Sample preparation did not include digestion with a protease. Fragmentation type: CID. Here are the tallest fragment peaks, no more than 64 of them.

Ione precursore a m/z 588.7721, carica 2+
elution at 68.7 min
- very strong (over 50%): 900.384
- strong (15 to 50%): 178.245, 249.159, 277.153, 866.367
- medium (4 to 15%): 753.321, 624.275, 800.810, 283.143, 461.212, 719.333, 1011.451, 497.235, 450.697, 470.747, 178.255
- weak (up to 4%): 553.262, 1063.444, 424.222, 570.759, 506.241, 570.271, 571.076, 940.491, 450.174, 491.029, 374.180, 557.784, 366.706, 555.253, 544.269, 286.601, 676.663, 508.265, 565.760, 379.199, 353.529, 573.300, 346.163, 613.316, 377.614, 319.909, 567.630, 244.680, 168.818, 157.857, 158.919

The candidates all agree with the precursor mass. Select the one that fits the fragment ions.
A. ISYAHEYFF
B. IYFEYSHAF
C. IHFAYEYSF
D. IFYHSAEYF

B, i.e. IYFEYSHAF.

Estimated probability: 99%
Peak assignments: {"a2": 249.159, "b2": 277.153, "y3": 374.180, "b3": 424.222, "y7++": 450.697, "y4": 461.212, "b4": 553.262, "y5": 624.275, "y6": 753.321, "y7": 900.384, "b8": 1011.451, "y8": 1063.444}